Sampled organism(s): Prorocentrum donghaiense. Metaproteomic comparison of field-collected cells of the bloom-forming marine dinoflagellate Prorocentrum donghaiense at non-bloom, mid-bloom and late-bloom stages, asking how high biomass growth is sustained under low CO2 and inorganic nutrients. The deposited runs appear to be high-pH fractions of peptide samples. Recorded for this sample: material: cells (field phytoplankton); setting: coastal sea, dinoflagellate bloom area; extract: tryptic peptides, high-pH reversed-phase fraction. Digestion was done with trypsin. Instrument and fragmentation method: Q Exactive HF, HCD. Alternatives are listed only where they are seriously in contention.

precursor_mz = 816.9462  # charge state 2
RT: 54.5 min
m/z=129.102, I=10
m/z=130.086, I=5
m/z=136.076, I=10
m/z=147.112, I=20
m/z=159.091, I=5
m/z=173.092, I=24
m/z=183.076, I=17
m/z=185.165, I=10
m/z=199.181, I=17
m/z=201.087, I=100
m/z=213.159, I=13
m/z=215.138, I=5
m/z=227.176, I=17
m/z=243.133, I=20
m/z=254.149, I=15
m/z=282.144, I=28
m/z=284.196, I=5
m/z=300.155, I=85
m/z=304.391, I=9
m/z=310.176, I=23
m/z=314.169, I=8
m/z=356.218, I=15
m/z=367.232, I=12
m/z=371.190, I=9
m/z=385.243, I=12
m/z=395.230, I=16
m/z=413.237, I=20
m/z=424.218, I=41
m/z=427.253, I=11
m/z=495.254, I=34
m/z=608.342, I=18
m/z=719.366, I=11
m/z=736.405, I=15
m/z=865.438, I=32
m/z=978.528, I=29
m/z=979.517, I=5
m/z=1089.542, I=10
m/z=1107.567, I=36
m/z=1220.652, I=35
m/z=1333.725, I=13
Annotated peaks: none
What it could be: no reliable match